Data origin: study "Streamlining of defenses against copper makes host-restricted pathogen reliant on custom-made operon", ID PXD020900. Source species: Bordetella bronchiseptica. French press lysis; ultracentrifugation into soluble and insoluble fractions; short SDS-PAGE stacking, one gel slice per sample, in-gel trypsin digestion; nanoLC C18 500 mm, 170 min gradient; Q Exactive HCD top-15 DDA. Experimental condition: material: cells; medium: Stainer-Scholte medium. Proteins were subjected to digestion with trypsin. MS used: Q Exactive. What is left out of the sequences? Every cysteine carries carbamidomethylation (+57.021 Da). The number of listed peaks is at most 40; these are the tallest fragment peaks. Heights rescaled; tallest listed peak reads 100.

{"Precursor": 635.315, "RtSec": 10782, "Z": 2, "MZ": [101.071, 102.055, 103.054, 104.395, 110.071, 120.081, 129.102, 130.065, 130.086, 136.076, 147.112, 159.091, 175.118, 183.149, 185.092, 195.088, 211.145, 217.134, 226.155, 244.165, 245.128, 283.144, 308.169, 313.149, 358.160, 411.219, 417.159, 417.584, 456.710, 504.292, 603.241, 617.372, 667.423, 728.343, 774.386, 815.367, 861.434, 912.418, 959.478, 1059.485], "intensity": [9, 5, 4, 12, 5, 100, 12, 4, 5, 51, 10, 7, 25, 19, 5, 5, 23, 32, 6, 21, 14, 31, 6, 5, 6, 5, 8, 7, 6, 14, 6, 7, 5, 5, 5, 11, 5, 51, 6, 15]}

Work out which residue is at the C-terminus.
Arginine (R).

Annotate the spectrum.
175.118 [y1 +R], 728.343 [y5], 815.367 [y6 +S], 912.418 [y7 +P], 456.710 [y7++], 1059.485 [y8 +F], 211.145 [b2 +LP], 183.149 [a2], 185.092 [PS internal], 217.134 [PF-CO internal], 245.128 [PF internal], 313.149 [PSQ internal], 101.071 [immonium Q], 120.081 [immonium F], 136.076 [immonium Y]

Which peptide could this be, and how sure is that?
LPFPSQYFDR, probability 99%

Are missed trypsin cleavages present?
Missed cleavages: none.